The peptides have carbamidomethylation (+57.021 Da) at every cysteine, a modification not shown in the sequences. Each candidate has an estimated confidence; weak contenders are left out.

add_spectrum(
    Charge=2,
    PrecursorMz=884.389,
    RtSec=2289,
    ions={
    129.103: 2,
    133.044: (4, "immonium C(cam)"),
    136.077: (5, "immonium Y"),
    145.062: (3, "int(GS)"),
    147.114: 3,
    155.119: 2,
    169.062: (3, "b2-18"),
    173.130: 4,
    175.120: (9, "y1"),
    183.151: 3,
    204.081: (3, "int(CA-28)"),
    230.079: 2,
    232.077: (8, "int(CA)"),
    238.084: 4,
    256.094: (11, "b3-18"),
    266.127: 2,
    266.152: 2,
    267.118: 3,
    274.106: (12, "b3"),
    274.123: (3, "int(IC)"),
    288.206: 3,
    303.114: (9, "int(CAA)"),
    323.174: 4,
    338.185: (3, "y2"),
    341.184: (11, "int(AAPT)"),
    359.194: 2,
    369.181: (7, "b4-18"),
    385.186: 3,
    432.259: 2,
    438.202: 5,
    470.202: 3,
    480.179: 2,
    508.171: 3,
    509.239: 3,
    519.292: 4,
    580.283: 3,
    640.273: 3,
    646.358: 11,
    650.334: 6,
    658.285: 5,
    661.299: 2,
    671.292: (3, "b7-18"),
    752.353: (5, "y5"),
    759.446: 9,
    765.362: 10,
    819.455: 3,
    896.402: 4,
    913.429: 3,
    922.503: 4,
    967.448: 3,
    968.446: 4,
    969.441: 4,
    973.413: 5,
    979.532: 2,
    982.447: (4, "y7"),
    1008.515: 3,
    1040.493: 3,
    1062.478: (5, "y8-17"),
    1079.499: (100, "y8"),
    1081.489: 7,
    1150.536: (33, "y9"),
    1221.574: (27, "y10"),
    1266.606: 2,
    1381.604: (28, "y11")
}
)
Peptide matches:
1) EGSICAAPTENNWYR (prob. 99%)
Molecular formula: C75H110N22O26S | Matched intensity: 65% | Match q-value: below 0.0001 | From protein: A-kinase anchor protein 1, mitochondrial (LOC113506974, A0A7E5WYR7) | Protein positions: 459-473 | Protein's organism: Trichoplusia ni

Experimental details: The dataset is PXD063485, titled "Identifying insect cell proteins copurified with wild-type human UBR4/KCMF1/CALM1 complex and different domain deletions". Biological source: Trichoplusia ni. Sample details: strain: High Five cells; material: purified recombinant human UBR4/KCMF1/CALM1 complex with copurified insect proteins; extract: HisTrap affinity and size-exclusion purification. Enzyme used for proteolysis: trypsin. The fragmentation method was HCD, and the measurements were made on Orbitrap Exploris 480.